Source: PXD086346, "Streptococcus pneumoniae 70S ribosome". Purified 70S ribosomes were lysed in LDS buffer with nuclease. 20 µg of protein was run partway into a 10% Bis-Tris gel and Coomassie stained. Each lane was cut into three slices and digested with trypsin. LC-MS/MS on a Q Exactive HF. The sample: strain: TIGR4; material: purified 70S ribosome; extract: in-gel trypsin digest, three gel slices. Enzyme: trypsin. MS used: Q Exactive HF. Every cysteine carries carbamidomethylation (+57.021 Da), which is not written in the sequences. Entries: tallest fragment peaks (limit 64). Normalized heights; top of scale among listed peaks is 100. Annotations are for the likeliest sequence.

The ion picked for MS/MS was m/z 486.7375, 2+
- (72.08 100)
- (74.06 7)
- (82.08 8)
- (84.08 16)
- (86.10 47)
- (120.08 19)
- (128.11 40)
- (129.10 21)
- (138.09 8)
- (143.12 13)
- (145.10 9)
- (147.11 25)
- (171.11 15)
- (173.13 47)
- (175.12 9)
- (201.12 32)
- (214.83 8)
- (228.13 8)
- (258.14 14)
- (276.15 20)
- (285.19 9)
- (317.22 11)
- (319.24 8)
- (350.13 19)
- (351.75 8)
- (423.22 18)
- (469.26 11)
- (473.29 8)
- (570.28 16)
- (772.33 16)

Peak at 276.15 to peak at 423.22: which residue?
The residue matching the gap of 147.07 is phenylalanine (F), residue mass 147.07.

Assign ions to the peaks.
m/z 72.08: imm(V)
m/z 74.06: imm(T)
m/z 84.08: imm(K-NH3)
m/z 120.08: imm(F)
m/z 129.10: y1-H2O
m/z 147.11: y1
m/z 173.13: a2
m/z 201.12: b2
m/z 258.14: y2-H2O
m/z 276.15: y2
m/z 350.13: SDF internal
m/z 423.22: y3
m/z 570.28: y4

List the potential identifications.
- VTSDFFEK | 99%

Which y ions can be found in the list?
y1, y2, y3 and y4.

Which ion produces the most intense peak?
mz=72.08; ion=imm(V); description=the immonium ion of valine

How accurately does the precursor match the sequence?
The error is +0.4 ppm relative to the theoretical m/z of 486.7373.